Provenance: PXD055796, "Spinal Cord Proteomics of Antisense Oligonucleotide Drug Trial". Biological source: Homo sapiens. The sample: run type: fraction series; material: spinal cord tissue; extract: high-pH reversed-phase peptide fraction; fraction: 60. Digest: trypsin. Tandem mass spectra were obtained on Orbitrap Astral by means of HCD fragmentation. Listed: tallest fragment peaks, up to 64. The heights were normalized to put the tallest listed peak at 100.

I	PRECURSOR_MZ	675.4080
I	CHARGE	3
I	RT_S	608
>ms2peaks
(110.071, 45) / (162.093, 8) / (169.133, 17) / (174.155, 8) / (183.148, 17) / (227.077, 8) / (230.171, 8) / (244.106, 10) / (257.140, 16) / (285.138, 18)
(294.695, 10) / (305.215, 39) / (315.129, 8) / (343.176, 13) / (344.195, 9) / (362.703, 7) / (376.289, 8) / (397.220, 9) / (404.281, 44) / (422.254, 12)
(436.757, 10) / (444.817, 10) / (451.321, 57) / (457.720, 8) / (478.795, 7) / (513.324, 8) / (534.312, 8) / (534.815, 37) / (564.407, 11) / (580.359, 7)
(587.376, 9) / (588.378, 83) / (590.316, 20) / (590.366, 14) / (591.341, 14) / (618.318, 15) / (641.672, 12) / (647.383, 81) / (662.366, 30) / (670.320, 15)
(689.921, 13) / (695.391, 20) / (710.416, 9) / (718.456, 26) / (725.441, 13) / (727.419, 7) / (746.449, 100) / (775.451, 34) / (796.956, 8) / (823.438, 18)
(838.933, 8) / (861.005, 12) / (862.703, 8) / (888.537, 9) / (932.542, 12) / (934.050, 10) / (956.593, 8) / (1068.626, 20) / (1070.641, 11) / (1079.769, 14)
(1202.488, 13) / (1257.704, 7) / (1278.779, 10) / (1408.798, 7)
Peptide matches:
* [TMTpro]-VWGVPIPVFHHK[TMTpro] (99%)
PTMs: a TMTpro tag on the N-terminus and a TMTpro tag on K12
Mass error: +0.2 ppm
Protein match: Isoleucine--tRNA ligase, mitochondrial (IARS2, Q9NSE4)
Taxon: Homo sapiens
Measured neutral mass: 2023.202 Da
Order not fixed by the main ion series: P5-I6, P7-V8
Fragment annotation: 451.321 is y1+ | 588.378 is y2+ | 294.695 is y2++ | 725.441 is y3+ | 436.757 is y4++ | 1068.626 is y6+ | 534.815 is y6++ | 1278.779 is y8+ | 404.281 is b1+ | 590.366 is b2+ | 647.383 is b3+ | 746.449 is b4+ | 956.593 is b6+ | 376.289 is a1+ | 718.456 is a4+ | 244.106 is internal WG | 343.176 is internal WGV | 344.195 is internal PVF | 618.318 is internal PVFHH | 110.071 is immonium H | 305.215 is intact tag